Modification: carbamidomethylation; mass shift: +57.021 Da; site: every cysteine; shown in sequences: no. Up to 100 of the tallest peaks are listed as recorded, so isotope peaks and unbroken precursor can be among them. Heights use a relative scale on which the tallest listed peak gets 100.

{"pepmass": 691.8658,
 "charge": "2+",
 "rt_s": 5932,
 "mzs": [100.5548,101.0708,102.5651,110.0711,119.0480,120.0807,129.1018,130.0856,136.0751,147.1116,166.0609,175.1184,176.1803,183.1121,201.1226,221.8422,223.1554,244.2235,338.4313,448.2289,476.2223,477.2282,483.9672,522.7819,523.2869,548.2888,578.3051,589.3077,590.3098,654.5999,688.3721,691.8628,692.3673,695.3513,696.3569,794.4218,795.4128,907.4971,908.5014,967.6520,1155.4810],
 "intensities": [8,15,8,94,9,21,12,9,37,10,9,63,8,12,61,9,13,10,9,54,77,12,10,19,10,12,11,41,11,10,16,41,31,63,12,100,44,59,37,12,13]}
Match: (pyro)-QVQHLVFMLER (0.99)
Chemical formula: C63H99N17O16S
Monoisotopic mass: 1381.7176 Da
Precursor error: -0.4 ppm
Explained intensity: 73%
Backbone bonds with an ion: 6 of 10
Species: Saccharomyces cerevisiae
Order not fixed by the main ion series: Q1-Q3, M8-E10
Assigned peaks: 175.12 y1, 548.29 y4, 695.35 y5, 794.42 y6, 907.50 y7, 522.78 y8^2+, 476.22 b4, 589.31 b5, 688.37 b6, 578.31 y9-17^2+, 183.11 a2, 448.23 a4, 691.86 precursor^2+, 101.07 imm(Q), 110.07 imm(H), 120.08 imm(F), 477.23 b4 isotope, 523.29 y8^2+ isotope, 590.31 b5 isotope, 692.37 precursor^2+ isotope, 696.36 y5 isotope, 908.50 y7 isotope

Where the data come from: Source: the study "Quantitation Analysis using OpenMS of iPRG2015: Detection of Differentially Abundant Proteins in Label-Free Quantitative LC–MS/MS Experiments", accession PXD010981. Sample: Saccharomyces cerevisiae. Conditions of this sample: strain: S288c (ATCC 204508); material: tryptic digest of whole cells with spiked-in protein digests; spike-in mixture: sample 1. The digest was prepared with trypsin. Acquisition details: instrument Q Exactive, fragmentation HCD.